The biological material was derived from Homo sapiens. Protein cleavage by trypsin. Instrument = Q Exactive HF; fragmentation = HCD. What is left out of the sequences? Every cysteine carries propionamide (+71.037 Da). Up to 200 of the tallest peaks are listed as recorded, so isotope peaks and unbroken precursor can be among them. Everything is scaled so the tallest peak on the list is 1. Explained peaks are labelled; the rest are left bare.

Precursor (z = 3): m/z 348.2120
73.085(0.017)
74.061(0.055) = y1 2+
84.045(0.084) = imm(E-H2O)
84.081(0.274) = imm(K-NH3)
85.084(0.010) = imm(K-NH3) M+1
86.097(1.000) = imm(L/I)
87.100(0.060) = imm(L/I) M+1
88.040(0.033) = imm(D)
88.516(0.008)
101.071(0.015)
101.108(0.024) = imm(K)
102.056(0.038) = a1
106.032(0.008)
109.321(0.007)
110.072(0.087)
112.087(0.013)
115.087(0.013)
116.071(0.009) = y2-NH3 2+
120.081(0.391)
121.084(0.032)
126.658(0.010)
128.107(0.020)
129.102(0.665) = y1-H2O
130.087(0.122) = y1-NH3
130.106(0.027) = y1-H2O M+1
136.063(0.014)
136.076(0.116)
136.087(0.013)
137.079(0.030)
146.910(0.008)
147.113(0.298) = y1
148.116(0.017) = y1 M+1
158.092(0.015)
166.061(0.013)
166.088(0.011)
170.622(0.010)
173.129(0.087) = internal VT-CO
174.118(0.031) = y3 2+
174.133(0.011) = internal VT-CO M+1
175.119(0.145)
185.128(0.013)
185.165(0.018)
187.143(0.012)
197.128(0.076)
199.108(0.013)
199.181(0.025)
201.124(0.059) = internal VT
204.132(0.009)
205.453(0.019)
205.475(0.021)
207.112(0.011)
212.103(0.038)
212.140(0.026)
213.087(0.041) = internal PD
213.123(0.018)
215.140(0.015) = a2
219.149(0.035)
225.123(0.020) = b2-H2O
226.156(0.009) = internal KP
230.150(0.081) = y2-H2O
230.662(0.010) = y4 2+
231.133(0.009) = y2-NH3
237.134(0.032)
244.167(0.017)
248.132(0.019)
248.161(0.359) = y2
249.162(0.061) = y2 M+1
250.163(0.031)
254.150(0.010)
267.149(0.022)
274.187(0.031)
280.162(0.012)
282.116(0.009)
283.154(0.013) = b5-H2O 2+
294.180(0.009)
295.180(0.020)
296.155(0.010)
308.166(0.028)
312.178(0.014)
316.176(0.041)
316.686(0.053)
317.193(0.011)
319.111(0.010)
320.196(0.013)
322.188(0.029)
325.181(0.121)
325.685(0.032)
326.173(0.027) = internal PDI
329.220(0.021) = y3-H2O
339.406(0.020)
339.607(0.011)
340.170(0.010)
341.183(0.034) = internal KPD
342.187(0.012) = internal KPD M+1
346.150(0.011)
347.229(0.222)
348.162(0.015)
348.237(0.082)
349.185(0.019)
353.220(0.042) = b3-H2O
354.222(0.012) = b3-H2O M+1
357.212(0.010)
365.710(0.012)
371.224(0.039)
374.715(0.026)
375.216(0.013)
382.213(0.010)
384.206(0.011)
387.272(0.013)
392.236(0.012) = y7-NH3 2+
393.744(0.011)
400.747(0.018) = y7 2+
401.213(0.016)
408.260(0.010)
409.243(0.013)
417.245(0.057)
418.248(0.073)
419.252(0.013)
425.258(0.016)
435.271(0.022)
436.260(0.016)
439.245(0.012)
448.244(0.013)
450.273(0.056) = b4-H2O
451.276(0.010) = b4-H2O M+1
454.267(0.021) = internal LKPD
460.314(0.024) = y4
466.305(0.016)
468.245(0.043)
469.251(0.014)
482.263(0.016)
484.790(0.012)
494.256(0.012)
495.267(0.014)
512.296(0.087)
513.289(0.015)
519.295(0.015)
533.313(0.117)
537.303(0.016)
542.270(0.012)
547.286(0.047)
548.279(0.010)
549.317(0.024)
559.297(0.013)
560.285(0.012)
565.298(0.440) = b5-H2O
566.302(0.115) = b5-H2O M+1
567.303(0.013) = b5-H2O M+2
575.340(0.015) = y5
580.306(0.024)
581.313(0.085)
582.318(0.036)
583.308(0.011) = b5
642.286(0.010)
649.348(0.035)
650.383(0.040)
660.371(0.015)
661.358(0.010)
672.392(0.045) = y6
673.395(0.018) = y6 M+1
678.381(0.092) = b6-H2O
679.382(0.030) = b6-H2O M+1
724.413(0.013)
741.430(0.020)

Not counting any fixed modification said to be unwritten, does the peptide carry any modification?
No, there is none to report.

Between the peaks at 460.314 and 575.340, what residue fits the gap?
Observed 115.026, residue mass 115.027, matched to aspartate (D).

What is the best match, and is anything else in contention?
ELKPDIVTK (confidence 0.99)

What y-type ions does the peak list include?
y1, y2, y3, y4, y5, y6 and y7.

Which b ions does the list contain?
b5.